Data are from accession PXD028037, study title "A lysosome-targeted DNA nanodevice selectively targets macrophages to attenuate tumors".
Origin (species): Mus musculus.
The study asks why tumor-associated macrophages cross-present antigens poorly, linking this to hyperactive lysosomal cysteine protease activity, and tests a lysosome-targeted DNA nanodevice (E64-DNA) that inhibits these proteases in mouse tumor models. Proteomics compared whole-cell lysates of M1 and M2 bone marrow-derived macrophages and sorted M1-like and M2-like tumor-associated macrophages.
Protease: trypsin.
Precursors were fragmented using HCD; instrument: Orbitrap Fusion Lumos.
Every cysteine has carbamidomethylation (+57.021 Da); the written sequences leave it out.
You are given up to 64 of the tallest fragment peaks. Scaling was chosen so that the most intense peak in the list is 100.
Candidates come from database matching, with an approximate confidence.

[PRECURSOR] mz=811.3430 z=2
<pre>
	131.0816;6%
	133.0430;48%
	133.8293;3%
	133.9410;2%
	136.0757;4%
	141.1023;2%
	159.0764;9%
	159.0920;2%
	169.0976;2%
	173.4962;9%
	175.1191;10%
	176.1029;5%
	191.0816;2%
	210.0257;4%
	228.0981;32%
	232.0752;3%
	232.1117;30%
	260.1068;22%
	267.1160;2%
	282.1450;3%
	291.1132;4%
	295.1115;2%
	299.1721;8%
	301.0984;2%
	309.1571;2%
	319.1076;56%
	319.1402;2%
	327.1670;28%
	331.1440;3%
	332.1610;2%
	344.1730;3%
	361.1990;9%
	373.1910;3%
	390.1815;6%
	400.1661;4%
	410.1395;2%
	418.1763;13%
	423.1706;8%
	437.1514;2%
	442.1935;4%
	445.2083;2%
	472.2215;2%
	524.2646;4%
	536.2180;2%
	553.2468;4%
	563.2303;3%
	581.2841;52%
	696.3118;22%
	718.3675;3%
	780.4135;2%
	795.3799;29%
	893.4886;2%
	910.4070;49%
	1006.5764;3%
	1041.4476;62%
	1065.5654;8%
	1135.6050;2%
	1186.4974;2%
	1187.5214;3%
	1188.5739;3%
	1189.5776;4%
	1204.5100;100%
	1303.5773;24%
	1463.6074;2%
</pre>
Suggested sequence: SACVYMDVDGYWR [99%]
Modified residues: only the fixed ones
Chemical formula: C71H100N18O22S2
Theoretical neutral mass: 1620.6701 Da
Backbone bonds with an ion: 11 of 12
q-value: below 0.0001
Species: Mus musculus
Order not shown by the fragments: S1-A2
Fragment annotation:
<pre>
	131.0816;6% a2+
	133.0430;48% imm(C(cam))
	133.8293;3% ?
	133.9410;2% ?
	136.0757;4% imm(Y)
	141.1023;2% ?
	159.0764;9% b2+
	159.0920;2% imm(W)
	169.0976;2% ?
	173.4962;9% ?
	175.1191;10% y1+
	176.1029;5% ?
	191.0816;2% ?
	210.0257;4% ?
	228.0981;32% ?
	232.0752;3% internal-AC
	232.1117;30% internal-CV-CO
	260.1068;22% internal-CV
	267.1160;2% internal-YM-CO
	282.1450;3% ?
	291.1132;4% a3+
	295.1115;2% internal-YM
	299.1721;8% ?
	301.0984;2% b3-H2O+
	309.1571;2% ?
	319.1076;56% b3+
	319.1402;2% ?
	327.1670;28% ?
	331.1440;3% internal-ACV
	332.1610;2% ?
	344.1730;3% y2-NH3+
	361.1990;9% y2+
	373.1910;3% ?
	390.1815;6% a4+
	400.1661;4% b4-H2O+
	410.1395;2% internal-YMD
	418.1763;13% b4+
	423.1706;8% internal-CVY
	437.1514;2% ?
	442.1935;4% ?
	445.2083;2% ?
	472.2215;2% ?
	524.2646;4% y3+
	536.2180;2% ?
	553.2468;4% ?
	563.2303;3% b5-H2O+
	581.2841;52% y4+
	696.3118;22% y5+
	718.3675;3% ?
	780.4135;2% ?
	795.3799;29% y6+
	893.4886;2% ?
	910.4070;49% y7+
	1006.5764;3% ?
	1041.4476;62% y8+
	1065.5654;8% ?
	1135.6050;2% ?
	1186.4974;2% y9-H2O+
	1187.5214;3% ?
	1188.5739;3% ?
	1189.5776;4% ?
	1204.5100;100% y9+
	1303.5773;24% y10+
	1463.6074;2% y11+
</pre>